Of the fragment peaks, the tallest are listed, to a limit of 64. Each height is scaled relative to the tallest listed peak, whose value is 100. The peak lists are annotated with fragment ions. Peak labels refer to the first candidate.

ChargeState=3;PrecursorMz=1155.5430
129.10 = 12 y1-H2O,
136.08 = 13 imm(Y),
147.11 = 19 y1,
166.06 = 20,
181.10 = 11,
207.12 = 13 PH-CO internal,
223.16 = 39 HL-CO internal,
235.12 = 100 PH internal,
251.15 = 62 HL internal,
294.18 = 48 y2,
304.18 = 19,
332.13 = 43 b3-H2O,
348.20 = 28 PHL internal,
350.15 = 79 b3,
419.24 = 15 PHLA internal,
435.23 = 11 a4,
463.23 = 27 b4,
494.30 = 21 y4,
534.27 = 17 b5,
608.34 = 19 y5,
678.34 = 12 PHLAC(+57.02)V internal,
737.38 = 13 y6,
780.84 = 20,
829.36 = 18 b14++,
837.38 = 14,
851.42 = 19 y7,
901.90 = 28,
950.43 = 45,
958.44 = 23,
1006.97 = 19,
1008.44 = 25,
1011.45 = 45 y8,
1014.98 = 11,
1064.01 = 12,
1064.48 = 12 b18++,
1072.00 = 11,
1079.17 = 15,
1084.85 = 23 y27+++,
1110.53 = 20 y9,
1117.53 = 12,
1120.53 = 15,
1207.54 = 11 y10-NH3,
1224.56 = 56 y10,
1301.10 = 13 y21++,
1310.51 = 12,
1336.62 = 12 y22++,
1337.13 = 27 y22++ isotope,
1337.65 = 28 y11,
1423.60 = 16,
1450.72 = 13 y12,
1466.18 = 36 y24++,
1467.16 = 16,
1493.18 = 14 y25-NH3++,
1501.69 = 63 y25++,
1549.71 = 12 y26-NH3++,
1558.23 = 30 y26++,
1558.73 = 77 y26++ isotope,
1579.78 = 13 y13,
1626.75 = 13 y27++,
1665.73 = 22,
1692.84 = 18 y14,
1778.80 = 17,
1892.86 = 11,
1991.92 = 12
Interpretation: DPHLAC(+57.02)VAYERGQC(+57.02)DLELINVC(+57.02)NENSLFK, 99%
Theoretical neutral mass: 3463.5959 Da | Species: Homo sapiens | Order taken from the database: D1-P2, C6-V7, Y9-C14, S26-L27

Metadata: Source organism: Homo sapiens. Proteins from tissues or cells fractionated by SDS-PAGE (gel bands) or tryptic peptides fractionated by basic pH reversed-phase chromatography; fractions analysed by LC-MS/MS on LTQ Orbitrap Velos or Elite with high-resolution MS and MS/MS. The sample: clinical group: histologically normal; time: fetal; material: testis; extract: basic reversed-phase peptide fractionation; method: basic reversed-phase fractionation, LTQ Orbitrap Elite; fraction: 08. Protease: trypsin. Fragment ions were generated by HCD.